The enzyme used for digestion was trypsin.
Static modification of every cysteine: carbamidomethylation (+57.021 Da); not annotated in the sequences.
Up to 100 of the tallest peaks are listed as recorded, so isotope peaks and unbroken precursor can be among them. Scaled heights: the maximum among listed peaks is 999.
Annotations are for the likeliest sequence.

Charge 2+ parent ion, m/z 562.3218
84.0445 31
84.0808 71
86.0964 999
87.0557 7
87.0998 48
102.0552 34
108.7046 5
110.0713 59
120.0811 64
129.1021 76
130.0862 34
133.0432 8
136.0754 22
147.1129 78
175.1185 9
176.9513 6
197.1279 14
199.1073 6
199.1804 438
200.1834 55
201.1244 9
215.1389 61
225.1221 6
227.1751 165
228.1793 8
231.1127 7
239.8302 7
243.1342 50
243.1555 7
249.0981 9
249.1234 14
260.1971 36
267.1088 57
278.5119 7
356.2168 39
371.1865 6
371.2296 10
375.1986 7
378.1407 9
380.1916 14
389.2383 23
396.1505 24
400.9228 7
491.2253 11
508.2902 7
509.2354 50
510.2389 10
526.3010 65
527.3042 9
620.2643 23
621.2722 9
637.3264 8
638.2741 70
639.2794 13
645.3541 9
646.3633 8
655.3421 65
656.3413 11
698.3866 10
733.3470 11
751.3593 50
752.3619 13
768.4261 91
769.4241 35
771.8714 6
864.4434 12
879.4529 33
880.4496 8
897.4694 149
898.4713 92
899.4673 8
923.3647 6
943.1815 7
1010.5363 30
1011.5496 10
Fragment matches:
147.1129,y1 +K
260.1971,y2 +L
389.2383,y3 +E
526.3010,y4 +H
655.3421,y5 +E
768.4261,y6 +I
897.4694,y7 +E
227.1751,b2 +LL
356.2168,b3 +E
864.4434,b7
129.1021,y1-H2O
130.0862,y1-NH3
371.2296,y3-H2O
508.2902,y4-H2O
637.3264,y5-H2O
879.4529,y7-H2O
199.1804,a2
215.1389,int. LE-CO
225.1221,int. LE-H2O
243.1342,int. LE
249.0981,int. EH-H2O
267.1088,int. EH
378.1407,int. EHE-H2O
380.1916,int. IEH
396.1505,int. EHE
509.2354,int. EIEH
84.0445,imm. E-H2O
84.0808,imm. K-NH3
86.0964,imm. L/I
102.0552,imm. E
110.0713,imm. H
87.0998,imm. L/I 13C
200.1834,a2 13C
228.1793,b2 13C
510.2389,int. EIEH 13C
527.3042,y4 13C
656.3413,y5 13C
769.4241,y6 13C
880.4496,y7-H2O 13C
898.4713,y7 13C
899.4673,y7 13C2
Call: LLEIEHELK
P(correct): 99%
Close rivals: none close
Calculated mass: 1122.6285 Da | Mass error: +0.5 ppm | Explained intensity: 86% | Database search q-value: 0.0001